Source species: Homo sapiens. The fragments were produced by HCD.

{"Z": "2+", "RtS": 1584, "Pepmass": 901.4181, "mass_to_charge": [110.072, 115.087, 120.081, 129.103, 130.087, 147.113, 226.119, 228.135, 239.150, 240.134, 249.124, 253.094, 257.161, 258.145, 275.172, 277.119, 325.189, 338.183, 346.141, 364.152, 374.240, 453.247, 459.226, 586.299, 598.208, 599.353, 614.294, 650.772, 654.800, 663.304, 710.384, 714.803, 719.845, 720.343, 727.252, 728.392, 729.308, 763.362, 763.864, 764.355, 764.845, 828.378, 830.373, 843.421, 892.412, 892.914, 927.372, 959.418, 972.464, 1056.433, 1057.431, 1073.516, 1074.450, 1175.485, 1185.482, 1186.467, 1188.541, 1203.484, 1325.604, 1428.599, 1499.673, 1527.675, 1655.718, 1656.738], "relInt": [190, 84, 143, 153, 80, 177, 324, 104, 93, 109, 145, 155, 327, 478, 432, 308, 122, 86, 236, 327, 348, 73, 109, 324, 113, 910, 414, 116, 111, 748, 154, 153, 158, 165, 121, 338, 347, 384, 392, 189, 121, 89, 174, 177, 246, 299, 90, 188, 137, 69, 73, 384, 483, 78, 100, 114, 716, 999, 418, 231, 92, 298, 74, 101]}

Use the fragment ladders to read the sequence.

The precursor, m/z 901.4181 with charge state 2+, has neutral mass 1800.822 Da.

Reading from the C-terminal end, the y series starts at water plus a proton (19.018):
y1 147.113: +128.095 = K
y2 275.172: +128.059 = Q
y3 374.240: +99.068 = V
y5 599.353: +225.113 = a gap that could be P + Q
y6 728.392: +129.039 = E
y7 843.421: +115.029 = D
y8 972.464: +129.043 = E
y9 1073.516: +101.052 = T
y10 1188.541: +115.025 = D
y11 1325.604: +137.063 = H
MH+ - last y ion: 476.22 = a stretch of undetermined residues

b fragments, read from the N-terminus, starting with one proton (1.007):
b2 277.119: +276.112 = a gap that could be E + F
b3 364.152: +87.033 = S
b5 614.294: +250.142 = a gap that could be H + L/I
b7 830.373: +216.079 = a gap that could be D + T, or E + S
b8 959.418: +129.045 = E
b9 1074.450: +115.032 = D
b10 1203.484: +129.034 = E
b12 1428.599: +225.115 = a gap that could be P + Q
b13 1527.675: +99.076 = V
b14 1655.718: +128.043 = Q
Last b -> MH+ - H2O (whole peptide): 128.10 = K

Joining the ladders at b 364.152 and y 1325.604: 113.08 = L/I

What the steps support is <gap 276.112>SLHDTEDE<gap 225.115>VQK; they leave the rest open. Any L could be I.

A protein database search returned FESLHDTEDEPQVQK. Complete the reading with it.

276.112 Da is FE, whose residues add up to 276.111.
225.115 Da is PQ, whose residues add up to 225.111.
Whole peptide: calculated 1800.817 Da, measured 1800.822.

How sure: secure
Identified fragments: 110.072 imm(H) | 120.081 imm(F) | 129.103 y(1)-H2O | 130.087 y(1)-NH3 | 147.113 y(1) | 226.119 PQ internal | 228.135 QV internal | 249.124 a(2) | 253.094 HD internal | 257.161 y(2)-H2O | 258.145 y(2)-NH3 | 275.172 y(2) | 277.119 b(2) | 325.189 PQV internal | 338.183 SLH internal | 346.141 b(3)-H2O | 364.152 b(3) | 374.240 y(3) | 453.247 PQVQ internal | 459.226 b(4)-H2O | 586.299 a(5) | 599.353 y(5) | 614.294 b(5) | 650.772 b(11)(2+) | 663.304 y(11)(2+) | 710.384 y(6)-H2O | 714.803 b(12)(2+) | 719.845 y(12)(2+) | 720.343 y(12)(2+)+i | 728.392 y(6) | 763.362 y(13)(2+) | 763.864 y(13)(2+)+i | 830.373 b(7) | 843.421 y(7) | 892.412 parent-H2O(2+) | 892.914 parent-NH3(2+) | 959.418 b(8) | 972.464 y(8) | 1056.433 b(9)-H2O | 1057.431 b(9)-H2O+i | 1073.516 y(9) | 1074.450 b(9) | 1175.485 a(10) | 1185.482 b(10)-H2O | 1188.541 y(10) | 1203.484 b(10) | 1325.604 y(11) | 1428.599 b(12) | 1499.673 a(13) | 1527.675 b(13) | 1655.718 b(14)